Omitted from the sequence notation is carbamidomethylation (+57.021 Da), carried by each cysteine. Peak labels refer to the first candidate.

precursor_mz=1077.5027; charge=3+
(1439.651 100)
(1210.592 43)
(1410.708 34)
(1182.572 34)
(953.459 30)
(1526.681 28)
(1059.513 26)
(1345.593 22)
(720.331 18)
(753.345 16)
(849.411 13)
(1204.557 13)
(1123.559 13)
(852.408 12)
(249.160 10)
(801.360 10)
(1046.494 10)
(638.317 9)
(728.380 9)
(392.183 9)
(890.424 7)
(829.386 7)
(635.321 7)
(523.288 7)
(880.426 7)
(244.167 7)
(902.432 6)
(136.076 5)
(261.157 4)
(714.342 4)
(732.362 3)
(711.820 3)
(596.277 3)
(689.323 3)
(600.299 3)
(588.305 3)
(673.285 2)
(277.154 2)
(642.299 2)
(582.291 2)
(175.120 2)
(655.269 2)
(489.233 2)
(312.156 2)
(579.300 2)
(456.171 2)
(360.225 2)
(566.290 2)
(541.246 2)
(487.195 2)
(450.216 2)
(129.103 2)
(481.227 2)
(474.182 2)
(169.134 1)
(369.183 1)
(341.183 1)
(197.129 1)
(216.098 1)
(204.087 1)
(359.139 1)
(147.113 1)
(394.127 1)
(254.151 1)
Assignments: 129.103 y1-H2O, 136.076 Imm-Y, 147.113 y1, 169.134 int. PV-CO, 197.129 int. PV, 249.160 a2, 254.151 int. PVG, 261.157 y2, 277.154 b2, 312.156 int. DPV, 341.183 int. PVGS, 359.139 int. PCT, 360.225 y3, 392.183 b3, 394.127 int. DDY, 487.195 int. PCTQ, 489.233 b4, 523.288 y4, 588.305 b5, 600.299 b12-NH3^2, 638.317 y5, 711.820 y12-NH3^2, 714.342 b7-H2O, 720.331 y12^2, 732.362 b7, 753.345 y6, 852.408 y7, 890.424 b9, 953.459 y8, 1182.572 y10, 1345.593 b26-H2O^2, 1439.651 y12, 1526.681 y13
Best match: YIDPVGSSATKPSENSASPCTQTVDDYVNK
Confidence: confident, 99%
Elemental formula: C136H212N36O53S
Calculated mass: 3229.4721 Da
Error: +4.4 ppm
Bonds covered: 17 of 29
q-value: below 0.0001
From protein: Putative Superkiller viralicidic activity 2 family 2 (BN1205_034540, B9QGC5)
Residues: 1096-1125
Measured neutral mass: 3229.486 Da

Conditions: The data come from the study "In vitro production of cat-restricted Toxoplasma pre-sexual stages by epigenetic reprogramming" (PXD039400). The study's record names Homo sapiens and Toxoplasma gondii RH. Conditions of this sample: strain: RH AP2XII-1 mAID / AP2XI-2 mAID; material: infected human foreskin fibroblast cells; genotype: AP2XII-1 and AP2XI-2 conditional double knockdown (auxin-inducible degron); treatment: indole-3-acetic acid (AP2 depletion); time: 48 h; medium: DMEM with 10% fetal bovine serum. The digestion used trypsin. Instrument used: Q Exactive HF.